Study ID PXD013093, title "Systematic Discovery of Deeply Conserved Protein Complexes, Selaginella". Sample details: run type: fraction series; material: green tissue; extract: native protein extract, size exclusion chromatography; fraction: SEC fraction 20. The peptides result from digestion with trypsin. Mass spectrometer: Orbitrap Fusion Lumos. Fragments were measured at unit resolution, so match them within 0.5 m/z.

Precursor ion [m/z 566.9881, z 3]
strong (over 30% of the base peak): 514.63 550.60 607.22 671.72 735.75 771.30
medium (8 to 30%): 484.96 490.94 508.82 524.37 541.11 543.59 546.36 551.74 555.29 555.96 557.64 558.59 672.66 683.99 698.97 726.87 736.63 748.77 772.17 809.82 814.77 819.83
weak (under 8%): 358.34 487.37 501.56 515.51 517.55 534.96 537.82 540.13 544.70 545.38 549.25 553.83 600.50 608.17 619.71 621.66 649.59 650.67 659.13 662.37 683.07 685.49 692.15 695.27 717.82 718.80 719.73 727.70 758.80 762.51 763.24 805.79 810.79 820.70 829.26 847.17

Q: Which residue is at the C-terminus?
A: It is arginine (R).

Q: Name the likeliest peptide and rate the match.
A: ASAQEIAEATVLALRR
Match probability: 98%

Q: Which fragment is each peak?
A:
y10++ 550.60
y11++ 607.22
y12++ 671.72
y13++ 735.75
y13+++ 490.94
y14++ 771.30
y15++ 814.77
y15+++ 543.59
y14+++ or y9++ 514.63

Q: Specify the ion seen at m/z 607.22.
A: Ion y11++ is the peak at m/z 607.22: the last 11 residues (IAEATVLALRR), charge 2+.

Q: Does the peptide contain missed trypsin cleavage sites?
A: After R15; 1 in total.